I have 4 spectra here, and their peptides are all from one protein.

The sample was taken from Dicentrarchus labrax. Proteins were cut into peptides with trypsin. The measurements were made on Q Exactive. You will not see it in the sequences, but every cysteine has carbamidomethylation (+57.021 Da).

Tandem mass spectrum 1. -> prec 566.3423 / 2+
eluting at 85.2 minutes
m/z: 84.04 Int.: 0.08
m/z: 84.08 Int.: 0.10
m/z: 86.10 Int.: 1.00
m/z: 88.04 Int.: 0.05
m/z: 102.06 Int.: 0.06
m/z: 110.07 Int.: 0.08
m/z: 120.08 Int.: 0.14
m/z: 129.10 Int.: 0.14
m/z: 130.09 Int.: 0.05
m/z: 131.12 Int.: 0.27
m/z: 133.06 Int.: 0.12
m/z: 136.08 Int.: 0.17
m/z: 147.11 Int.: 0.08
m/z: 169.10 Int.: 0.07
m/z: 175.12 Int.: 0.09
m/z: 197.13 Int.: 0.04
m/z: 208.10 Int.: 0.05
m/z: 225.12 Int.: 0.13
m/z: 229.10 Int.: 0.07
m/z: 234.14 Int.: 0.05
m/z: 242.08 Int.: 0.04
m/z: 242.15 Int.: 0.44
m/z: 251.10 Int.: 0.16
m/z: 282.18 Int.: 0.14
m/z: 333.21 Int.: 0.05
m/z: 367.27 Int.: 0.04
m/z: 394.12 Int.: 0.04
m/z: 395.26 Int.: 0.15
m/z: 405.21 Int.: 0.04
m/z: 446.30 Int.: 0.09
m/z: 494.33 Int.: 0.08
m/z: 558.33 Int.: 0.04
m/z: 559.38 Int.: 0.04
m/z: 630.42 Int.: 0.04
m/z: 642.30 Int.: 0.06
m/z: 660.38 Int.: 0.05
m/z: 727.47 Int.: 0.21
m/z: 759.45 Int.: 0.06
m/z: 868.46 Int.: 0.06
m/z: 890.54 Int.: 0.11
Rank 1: LQYPAILVSK (prob. 0.99)
Peaks accounted for: immonium Q-NH3 = 84.04; immonium K-NH3 = 84.08; immonium L/I = 86.10; y1-H2O = 129.10; y1-NH3 = 130.09; immonium Y = 136.08; y1 = 147.11; int(PA) = 169.10; b2-NH3 = 225.12; y2 = 234.14; b2 = 242.15; int(PAI) = 282.18; y3 = 333.21; int(PAIL) = 395.26; b3 = 405.21; y4 = 446.30; int(PAILV) = 494.33; y5 = 559.38; y6 = 630.42; y7 = 727.47; y8 = 890.54

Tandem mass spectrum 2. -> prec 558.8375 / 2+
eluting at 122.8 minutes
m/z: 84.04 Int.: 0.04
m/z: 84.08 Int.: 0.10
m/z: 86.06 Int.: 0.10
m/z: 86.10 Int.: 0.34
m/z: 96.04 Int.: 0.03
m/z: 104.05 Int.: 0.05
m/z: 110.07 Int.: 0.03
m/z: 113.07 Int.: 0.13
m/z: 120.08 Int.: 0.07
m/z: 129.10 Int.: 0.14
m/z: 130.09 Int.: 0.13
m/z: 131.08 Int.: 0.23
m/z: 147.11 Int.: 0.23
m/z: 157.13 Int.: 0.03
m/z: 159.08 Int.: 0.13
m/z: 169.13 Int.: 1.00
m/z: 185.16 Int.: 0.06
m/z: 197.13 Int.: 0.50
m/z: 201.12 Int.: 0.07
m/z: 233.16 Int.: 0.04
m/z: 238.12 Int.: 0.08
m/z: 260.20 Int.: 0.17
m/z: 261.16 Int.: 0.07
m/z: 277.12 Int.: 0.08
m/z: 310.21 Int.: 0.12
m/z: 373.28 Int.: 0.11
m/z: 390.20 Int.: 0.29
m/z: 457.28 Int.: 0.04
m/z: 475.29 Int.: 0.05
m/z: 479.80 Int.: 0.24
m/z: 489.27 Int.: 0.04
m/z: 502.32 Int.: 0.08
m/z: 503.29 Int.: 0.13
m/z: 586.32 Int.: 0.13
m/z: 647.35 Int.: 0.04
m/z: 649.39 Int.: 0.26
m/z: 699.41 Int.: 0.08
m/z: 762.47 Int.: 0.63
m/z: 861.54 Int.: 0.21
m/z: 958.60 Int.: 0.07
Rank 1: GTPVLFEILK (prob. 0.99)
Peaks accounted for: immonium E-H2O = 84.04; immonium K-NH3 = 84.08; immonium L/I = 86.10; immonium F = 120.08; y1-H2O = 129.10; y1-NH3 = 130.09; a2 = 131.08; y1 = 147.11; b2 = 159.08; int(PV-CO) = 169.13; int(PV) = 197.13; int(LF-CO) = 233.16; b3-H2O = 238.12; y2 = 260.20; int(LF) = 261.16; int(FE) = 277.12; int(PVL) = 310.21; y3 = 373.28; int(LFE) = 390.20; int(PVLF) = 457.28; y8²⁺ = 479.80; int(VLFE) = 489.27; y4 = 502.32; int(LFEI) = 503.29; int(PVLFE) = 586.32; y5 = 649.39; int(PVLFEI) = 699.41; y6 = 762.47; y7 = 861.54; y8 = 958.60

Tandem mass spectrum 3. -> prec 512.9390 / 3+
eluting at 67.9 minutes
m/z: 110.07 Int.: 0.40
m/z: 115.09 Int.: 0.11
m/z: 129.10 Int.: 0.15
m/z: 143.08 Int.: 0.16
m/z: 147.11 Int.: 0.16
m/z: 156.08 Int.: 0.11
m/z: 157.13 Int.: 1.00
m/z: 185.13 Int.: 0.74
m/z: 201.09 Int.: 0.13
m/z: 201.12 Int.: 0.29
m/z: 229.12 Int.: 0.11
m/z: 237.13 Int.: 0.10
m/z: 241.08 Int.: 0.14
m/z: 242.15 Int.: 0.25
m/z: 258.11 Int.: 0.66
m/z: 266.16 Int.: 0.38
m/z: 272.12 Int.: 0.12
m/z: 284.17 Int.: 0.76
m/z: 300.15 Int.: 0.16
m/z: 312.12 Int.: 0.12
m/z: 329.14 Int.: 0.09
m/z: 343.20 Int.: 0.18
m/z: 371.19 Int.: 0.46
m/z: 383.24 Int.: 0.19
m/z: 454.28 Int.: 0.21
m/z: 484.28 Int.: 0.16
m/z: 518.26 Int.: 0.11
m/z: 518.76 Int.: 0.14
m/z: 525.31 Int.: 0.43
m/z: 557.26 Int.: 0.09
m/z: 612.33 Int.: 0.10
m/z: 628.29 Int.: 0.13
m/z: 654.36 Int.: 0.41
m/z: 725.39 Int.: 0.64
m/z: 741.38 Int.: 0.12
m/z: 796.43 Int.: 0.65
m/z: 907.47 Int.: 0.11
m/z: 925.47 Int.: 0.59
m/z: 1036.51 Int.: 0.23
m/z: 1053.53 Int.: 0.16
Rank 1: LAADIQEAAEAAVHK (prob. 0.99)
Peaks accounted for: immonium H = 110.07; int(AA-CO) = 115.09; y1-H2O = 129.10; int(AA) = 143.08; y1 = 147.11; a2 = 157.13; b2 = 185.13; int(EA) = 201.09; int(DI-CO) = 201.12; int(DI) = 229.12; int(VH) = 237.13; int(IQ) = 242.15; int(QE) = 258.11; y2-H2O = 266.16; int(EAA) = 272.12; y2 = 284.17; int(ADI) = 300.15; int(QEA) = 329.14; a4 = 343.20; b4 = 371.19; y3 = 383.24; y4 = 454.28; b5 = 484.28; y10-H2O²⁺ = 518.26; y10-NH3²⁺ = 518.76; y5 = 525.31; b6 = 612.33; y6 = 654.36; y7 = 725.39; b7 = 741.38; y8 = 796.43; y9-H2O = 907.47; y9 = 925.47; y10-NH3 = 1036.51; y10 = 1053.53

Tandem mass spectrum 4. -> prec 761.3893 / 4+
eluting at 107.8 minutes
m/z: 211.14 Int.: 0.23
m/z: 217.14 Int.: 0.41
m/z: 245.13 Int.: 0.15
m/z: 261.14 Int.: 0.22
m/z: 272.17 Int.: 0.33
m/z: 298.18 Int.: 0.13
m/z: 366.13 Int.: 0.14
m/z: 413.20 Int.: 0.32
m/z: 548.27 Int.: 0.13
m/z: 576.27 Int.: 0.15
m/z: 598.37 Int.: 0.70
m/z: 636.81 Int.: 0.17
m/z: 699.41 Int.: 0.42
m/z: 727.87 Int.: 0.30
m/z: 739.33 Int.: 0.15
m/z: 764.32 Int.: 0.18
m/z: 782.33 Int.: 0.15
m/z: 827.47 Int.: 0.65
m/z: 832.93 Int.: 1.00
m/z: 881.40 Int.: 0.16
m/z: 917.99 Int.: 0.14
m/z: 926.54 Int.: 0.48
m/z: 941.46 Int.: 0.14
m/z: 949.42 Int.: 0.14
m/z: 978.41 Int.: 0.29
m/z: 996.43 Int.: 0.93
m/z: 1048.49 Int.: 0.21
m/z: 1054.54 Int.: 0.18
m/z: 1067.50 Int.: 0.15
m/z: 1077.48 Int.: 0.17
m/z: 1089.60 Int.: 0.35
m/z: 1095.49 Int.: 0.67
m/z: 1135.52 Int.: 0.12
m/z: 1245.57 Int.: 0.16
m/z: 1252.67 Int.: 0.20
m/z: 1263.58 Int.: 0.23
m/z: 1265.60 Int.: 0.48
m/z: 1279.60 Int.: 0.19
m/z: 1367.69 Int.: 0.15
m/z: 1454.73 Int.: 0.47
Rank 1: EVTEHADVDVLGLPISDYYVQTPTKPR (prob. 0.99)
Peaks accounted for: int(LP) = 211.14; y2 = 272.17; int(PIS) = 298.18; int(SDY) = 366.13; int(PISD) = 413.20; int(PISDY) = 576.27; y5 = 598.37; y6 = 699.41; y12²⁺ = 727.87; int(PISDYY) = 739.33; b7-H2O = 764.32; b7 = 782.33; y7 = 827.47; y14²⁺ = 832.93; b8 = 881.40; y16²⁺ = 917.99; y8 = 926.54; b9-H2O = 978.41; b9 = 996.43; a10 = 1067.50; b10-H2O = 1077.48; y9 = 1089.60; b10 = 1095.49; y10 = 1252.67; b12 = 1265.60; y11 = 1367.69; y12 = 1454.73

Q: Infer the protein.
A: GDH/6PGL endoplasmic bifunctional protein (h6pd, A0A8P4G5N0).

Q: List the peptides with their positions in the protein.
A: GTPVLFEILK (78-87), LQYPAILVSK (407-416), EVTEHADVDVLGLPISDYYVQTPTKPR (430-456), LAADIQEAAEAAVHK (567-581).

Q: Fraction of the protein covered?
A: 62 of 791 residues (8%).